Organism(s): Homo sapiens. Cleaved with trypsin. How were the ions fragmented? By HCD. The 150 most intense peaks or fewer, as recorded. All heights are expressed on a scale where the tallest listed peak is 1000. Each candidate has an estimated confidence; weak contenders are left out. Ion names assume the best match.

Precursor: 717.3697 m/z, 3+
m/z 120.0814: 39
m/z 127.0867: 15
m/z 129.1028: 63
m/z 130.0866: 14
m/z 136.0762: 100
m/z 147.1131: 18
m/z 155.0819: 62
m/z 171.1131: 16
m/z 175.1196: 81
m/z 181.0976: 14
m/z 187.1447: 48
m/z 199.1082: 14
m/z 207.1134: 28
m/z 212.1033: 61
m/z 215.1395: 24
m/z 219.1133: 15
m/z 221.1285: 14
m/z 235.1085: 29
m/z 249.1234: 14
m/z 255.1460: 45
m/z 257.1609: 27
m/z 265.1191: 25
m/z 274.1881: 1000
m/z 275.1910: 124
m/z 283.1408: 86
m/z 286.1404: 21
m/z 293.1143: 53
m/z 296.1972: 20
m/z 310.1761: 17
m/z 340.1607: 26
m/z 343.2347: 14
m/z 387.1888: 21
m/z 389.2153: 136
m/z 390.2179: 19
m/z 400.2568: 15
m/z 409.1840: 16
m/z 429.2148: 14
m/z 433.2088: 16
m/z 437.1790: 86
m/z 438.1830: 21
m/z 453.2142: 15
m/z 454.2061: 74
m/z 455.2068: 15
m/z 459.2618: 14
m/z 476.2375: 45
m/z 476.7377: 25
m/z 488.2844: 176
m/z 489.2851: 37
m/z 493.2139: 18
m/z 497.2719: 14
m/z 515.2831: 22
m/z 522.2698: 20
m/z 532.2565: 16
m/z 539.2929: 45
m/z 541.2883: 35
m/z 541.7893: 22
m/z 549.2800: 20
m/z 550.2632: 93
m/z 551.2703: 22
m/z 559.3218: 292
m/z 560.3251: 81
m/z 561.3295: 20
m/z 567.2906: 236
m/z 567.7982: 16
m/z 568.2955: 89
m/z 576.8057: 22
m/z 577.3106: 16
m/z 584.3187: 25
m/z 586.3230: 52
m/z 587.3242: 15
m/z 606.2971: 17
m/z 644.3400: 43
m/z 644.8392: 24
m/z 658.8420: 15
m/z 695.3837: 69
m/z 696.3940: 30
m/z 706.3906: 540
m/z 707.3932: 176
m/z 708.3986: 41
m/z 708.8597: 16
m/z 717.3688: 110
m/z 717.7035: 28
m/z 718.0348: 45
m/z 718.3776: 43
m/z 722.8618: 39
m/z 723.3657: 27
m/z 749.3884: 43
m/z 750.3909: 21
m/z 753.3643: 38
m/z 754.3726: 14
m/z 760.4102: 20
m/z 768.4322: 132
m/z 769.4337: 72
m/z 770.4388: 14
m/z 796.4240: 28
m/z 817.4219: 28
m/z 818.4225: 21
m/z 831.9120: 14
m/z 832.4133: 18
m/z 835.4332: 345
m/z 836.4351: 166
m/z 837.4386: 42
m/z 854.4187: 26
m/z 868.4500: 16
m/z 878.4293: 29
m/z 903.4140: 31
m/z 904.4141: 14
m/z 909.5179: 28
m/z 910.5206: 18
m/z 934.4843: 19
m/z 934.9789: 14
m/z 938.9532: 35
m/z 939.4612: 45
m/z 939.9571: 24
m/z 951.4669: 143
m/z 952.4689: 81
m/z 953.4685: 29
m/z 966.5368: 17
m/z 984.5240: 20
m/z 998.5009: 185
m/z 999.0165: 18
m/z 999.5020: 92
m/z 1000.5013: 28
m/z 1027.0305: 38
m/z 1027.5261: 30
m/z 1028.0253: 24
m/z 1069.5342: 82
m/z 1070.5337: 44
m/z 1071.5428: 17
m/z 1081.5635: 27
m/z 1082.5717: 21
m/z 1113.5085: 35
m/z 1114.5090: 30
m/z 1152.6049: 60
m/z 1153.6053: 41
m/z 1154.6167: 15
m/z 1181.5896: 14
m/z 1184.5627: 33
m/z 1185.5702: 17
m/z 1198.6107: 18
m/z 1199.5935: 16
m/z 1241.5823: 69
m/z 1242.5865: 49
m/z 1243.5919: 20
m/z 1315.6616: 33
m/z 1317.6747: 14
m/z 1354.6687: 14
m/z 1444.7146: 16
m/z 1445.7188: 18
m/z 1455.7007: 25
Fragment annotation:
  175.1196 y1 +R
  274.1881 y2 +V
  389.2153 y3 +D
  488.2844 y4 +V
  559.3218 y5 +A
  706.3906 y6 +F
  835.4332 y7 +E
  998.5009 y8 +Y
  1069.5342 y9 +A
  1184.5627 y10 +D
  1241.5823 y11 +G
  1354.6687 y12 +L
  934.4843 y17^2
  1027.0305 y20^2 +GGA
  155.0819 b2 +PG
  212.1033 b3 +G
  283.1408 b4 +A
  340.1607 b5 +G
  454.2061 b6 +N
  567.2906 b7 +I
  695.3837 b8 +K
  909.5179 b10 +TL
  966.5368 b11 +G
  1081.5635 b12 +D
  541.2883 b12^2
  1152.6049 b13 +A
  576.8057 b13^2
  1315.6616 b14 +Y
  1444.7146 b15 +E
  722.8618 b15^2
  831.9120 b17^2 +FA
  938.9532 b19^2 +VD
  257.1609 y2-NH3
  817.4219 y7-H2O
  437.1790 b6-NH3
  549.2800 b7-H2O
  550.2632 b7-NH3
  127.0867 a2
  255.1460 a4
  539.2929 a7
  717.3688 prec^3
  171.1131 internal LG
  187.1447 internal TL-CO
  207.1134 internal AY-CO
  215.1395 internal TL
  219.1133 internal FA
  235.1085 internal AY
  265.1191 internal YE-CO
  286.1404 internal LGD
  293.1143 internal YE
  343.2347 internal IKT
  387.1888 internal TLGD
  400.2568 internal KTLG
  433.2088 internal FAVD
  120.0814 imm. F
  136.0762 imm. Y
  275.1910 y2+i
  390.2179 y3+i
  438.1830 b6-NH3+i
  455.2068 b6+i
  489.2851 y4+i
  541.7893 b12^2+i
  551.2703 b7-NH3+i
  560.3251 y5+i
  561.3295 y5+2i
  568.2955 b7+i
  577.3106 b13^2+i
  707.3932 y6+i
  708.3986 y6+2i
  717.7035 prec^3+i
  718.0348 prec^3+2i
  723.3657 b15^2+i
  818.4225 y7-H2O+i
  832.4133 b17^2+i
  836.4351 y7+i
  837.4386 y7+2i
  910.5206 b10+i
  934.9789 y17^2+i
  939.4612 b19^2+i
  939.9571 b19^2+2i
  999.5020 y8+i
  1000.5013 y8+2i
  1027.5261 y20^2+i
  1028.0253 y20^2+2i
  1070.5337 y9+i
  1071.5428 y9+2i
  1082.5717 b12+i
  1153.6053 b13+i
  1154.6167 b13+2i
  1185.5702 y10+i
  1242.5865 y11+i
  1243.5919 y11+2i
  1445.7188 b15+i
Candidates, best first: {"PGGAGNIKTLGDAYEFAVDVR": 0.99}
Mods: none
Formula: C95H148N26O31
Monoisotopic mass: 2149.0804 Da
Precursor mass error: +3.2 ppm
Explained intensity: 80%
Bond coverage: 20 of 20